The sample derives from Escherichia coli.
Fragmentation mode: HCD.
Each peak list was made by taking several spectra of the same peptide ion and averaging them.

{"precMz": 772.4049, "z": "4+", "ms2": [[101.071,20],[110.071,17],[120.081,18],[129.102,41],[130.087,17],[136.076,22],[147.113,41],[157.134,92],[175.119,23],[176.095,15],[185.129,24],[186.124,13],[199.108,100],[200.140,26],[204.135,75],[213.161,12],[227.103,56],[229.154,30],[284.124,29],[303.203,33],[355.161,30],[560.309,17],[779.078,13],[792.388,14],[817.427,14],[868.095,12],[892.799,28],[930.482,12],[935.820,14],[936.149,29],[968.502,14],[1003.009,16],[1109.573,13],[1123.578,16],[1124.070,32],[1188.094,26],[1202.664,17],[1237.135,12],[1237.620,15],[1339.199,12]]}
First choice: AIPEGAVDNGQLRDVNEAIRSHAIEQVGK
Conf.: highly likely
Chemical formula: C130H216N42O45; Matched intensity: 49%; Cleavages seen: 7 of 28; Source protein: Ketol-acid reductoisomerase (NADP(+)) (ilvC, P05793); Location: 447-475; Taxon: Escherichia coli; Residues whose order the peaks leave open: A1-I2, G5-I24, E25-Q26
Interpreted peaks: immonium Q = 101.071, immonium H = 110.071, y1-H2O = 129.102, y1-NH3 = 130.087, y1 = 147.113, a2 = 157.134, b2 = 185.129, y2-H2O = 186.124, y2 = 204.135, internal PEG = 284.124, y3 = 303.203, internal PEGA = 355.161, y5 = 560.309, y25 3+ = 892.799, y26 3+ = 935.820, y26 3+ iso1 = 936.149